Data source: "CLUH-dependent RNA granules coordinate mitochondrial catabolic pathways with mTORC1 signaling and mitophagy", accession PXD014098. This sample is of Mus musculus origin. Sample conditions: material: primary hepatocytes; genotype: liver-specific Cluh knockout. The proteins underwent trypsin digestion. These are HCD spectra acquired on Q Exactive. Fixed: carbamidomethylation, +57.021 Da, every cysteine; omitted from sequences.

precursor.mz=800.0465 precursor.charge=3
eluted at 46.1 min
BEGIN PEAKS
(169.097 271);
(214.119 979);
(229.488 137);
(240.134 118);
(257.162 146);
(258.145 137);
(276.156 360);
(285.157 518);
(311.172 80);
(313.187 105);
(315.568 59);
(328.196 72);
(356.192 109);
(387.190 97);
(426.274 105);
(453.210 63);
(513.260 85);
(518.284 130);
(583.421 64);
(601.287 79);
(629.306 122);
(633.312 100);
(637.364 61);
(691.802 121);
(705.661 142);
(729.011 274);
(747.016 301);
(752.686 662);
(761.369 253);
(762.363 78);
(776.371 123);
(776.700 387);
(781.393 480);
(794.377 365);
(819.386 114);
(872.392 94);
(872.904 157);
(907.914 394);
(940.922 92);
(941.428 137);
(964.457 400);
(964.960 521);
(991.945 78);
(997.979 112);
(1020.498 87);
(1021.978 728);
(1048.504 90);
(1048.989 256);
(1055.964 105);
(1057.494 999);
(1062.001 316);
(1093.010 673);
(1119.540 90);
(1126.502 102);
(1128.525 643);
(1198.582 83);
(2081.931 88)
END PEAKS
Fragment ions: y2 +EK at 276.156, y4 +IE at 518.284, y5 +D at 633.312, y6 +Q at 761.369, y15^2 at 872.392, y16^2 +A at 907.914, y17^2 +L at 964.457, y18^2 +D at 1021.978, y19^2 +A at 1057.494, y20^2 +A at 1093.010, y20^3 at 729.011, y21^2 +A at 1128.525, y21^3 at 752.686, y22^3 +A at 776.371, b3 +AAA at 214.119, b4 +A at 285.157, b5 +A at 356.192, b13 at 1198.582, b17^2 at 819.386, b19^2 +QD at 940.922, b21^2 +IE at 1062.001, b22^2 +E at 1126.502, y2-18 at 258.145, y3-18 at 387.190, y19-18^2 at 1048.504, y19-17^2 at 1048.989, y21-18^2 at 1119.540, b6-18 at 453.210, a4 at 257.162, a5 at 328.196, p-17^3 at 794.377, b19^2 iso1 at 941.428, y17^2 iso1 at 964.960
Peptide: AAAAADLANRSGESNTHQDIEEK (confidence 0.99)
Modifications: none; Share of listed intensity explained: 75%; Backbone bonds with an ion: 14 of 22; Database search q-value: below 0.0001